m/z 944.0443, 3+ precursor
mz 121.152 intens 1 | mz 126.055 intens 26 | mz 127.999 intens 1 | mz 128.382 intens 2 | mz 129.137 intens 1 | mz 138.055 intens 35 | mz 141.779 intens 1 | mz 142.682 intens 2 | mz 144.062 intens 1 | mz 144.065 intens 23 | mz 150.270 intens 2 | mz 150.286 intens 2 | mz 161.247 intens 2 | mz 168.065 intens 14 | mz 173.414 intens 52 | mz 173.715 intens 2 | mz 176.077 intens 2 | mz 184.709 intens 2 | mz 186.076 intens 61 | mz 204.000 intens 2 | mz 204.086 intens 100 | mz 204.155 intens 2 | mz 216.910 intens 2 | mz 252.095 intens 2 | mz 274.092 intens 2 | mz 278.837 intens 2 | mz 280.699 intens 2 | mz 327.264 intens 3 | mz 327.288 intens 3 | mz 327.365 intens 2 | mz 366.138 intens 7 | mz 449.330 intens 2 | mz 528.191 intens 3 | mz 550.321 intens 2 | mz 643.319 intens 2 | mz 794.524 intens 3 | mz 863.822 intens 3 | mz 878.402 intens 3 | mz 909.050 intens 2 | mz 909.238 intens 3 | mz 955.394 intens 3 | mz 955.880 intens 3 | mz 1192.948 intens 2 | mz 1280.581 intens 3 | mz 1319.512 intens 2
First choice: unknown

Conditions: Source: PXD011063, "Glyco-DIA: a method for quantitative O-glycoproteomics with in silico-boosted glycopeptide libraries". The biological source of the sample is Homo sapiens. Sample details: material: cells; extract: tryptic digest, VVA lectin enrichment (Tn glycopeptides). Digestion was done with trypsin. Fragmentation was carried out by HCD, with Orbitrap Fusion as the instrument.